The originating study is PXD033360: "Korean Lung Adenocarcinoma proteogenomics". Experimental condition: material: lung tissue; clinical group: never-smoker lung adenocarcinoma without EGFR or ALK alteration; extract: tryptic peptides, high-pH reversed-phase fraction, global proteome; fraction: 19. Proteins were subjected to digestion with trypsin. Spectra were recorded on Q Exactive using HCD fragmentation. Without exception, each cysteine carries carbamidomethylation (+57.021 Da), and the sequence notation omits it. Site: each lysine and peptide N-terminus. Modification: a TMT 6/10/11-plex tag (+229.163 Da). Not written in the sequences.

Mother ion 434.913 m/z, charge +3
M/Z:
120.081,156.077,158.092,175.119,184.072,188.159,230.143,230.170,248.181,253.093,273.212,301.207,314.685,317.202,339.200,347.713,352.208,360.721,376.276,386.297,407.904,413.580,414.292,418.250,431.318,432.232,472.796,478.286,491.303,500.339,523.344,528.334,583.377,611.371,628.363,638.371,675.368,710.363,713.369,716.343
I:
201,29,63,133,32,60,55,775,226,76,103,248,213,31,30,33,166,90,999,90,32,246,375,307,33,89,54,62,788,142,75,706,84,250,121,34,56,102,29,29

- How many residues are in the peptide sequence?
  It contains 7 residues.

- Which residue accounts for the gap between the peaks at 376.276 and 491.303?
  Here the gap is 115.027, a match for aspartate (D) with its residue mass of 115.027.

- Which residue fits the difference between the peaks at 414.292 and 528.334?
  The spacing comes out at 114.042. That corresponds to asparagine (N), residue mass 114.043.

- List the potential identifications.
  ALNM(+15.99)HDK (confidence 0.99)

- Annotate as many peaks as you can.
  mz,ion
376.28,y1
491.30,y2
628.36,y3
314.69,y3^2+
301.21,b1
414.29,b2
528.33,b3
675.37,b4
611.37,b4-CH4SO
273.21,a1
386.30,a2
500.34,a3
413.58,precursor-CH4SO^3+
253.09,internal HD
230.17,cleaved tag

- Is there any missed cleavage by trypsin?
  Count: 0.

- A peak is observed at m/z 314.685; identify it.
  m/z 314.685 represents y3^2+, namely the last 3 residues (HDK), charge 2+.

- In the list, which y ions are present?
  y1, y2 and y3.